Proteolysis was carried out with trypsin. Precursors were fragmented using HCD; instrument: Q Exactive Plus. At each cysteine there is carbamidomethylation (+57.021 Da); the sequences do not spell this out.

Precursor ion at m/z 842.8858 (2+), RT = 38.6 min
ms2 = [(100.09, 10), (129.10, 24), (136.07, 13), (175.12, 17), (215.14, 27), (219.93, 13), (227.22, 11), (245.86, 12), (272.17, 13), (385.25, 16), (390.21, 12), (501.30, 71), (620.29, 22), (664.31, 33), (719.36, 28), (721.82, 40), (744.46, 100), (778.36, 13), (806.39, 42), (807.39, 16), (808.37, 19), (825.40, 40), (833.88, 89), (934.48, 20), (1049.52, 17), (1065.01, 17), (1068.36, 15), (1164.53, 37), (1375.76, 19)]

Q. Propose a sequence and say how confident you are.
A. EIDYDDKSVTENTR
Estimated confidence: 99%

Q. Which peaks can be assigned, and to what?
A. 175.12 is y1; 390.21 is y3; 620.29 is y5; 719.36 is y6; 806.39 is y7; 934.48 is y8; 1049.52 is y9; 1164.53 is y10; 664.31 is y11++; 721.82 is y12++; 778.36 is y13++; 215.14 is a2; 833.88 is prec-H2O++; 136.07 is Y immonium

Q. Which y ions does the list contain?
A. y1, y3, y5, y6, y7, y8, y9, y10, y11, y12 and y13.

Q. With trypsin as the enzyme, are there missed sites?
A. 1 in total, after K7.

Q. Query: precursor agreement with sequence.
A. The m/z calculates to 842.8867, so the error is -1.0 ppm.

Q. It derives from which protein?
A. phosphoenolpyruvate carboxykinase (ATP) (AXG93_3791s1110, A0A176WQ52), residues 429 to 442.